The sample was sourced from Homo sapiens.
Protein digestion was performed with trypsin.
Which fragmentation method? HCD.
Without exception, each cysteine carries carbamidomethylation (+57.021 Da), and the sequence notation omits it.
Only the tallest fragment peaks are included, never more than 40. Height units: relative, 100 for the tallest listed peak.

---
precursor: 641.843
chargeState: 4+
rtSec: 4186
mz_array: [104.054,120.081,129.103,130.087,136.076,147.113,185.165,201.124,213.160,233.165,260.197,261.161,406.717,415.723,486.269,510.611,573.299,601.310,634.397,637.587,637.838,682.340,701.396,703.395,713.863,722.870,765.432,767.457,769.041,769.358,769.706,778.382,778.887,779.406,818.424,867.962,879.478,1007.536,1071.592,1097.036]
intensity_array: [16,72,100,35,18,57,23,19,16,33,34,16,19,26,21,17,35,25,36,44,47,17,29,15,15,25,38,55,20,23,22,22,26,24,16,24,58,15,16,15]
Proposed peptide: DRLTSKEEELKDIQNMNFLLK
How sure: 0.99
PTMs: none | Formula: C111H186N30O37S | Share of listed intensity explained: 73% | Cleavages seen: 13 of 20 | Organism: Homo sapiens | Observed mass: 2563.343 Da
Labelled peaks: {"imm. M": 104.05, "imm. F": 120.08, "y1-18": 129.10, "y1-17": 130.09, "y1": 147.11, "internal-FL-28": 233.17, "y2": 260.20, "internal-FL": 261.16, "b7-18(2+)": 406.72, "b7(2+)": 415.72, "b4": 486.27, "b5": 573.30, "b10(2+)": 601.31, "y5": 634.40, "p-17(4+)": 637.59, "p-17(4+) isotope": 637.84, "b17(3+)": 682.34, "b6": 701.40, "b12-18(2+)": 713.86, "b12(2+)": 722.87, "y6": 765.43, "b13(2+)": 779.41, "y14(2+)": 867.96, "y7": 879.48, "y8": 1007.54}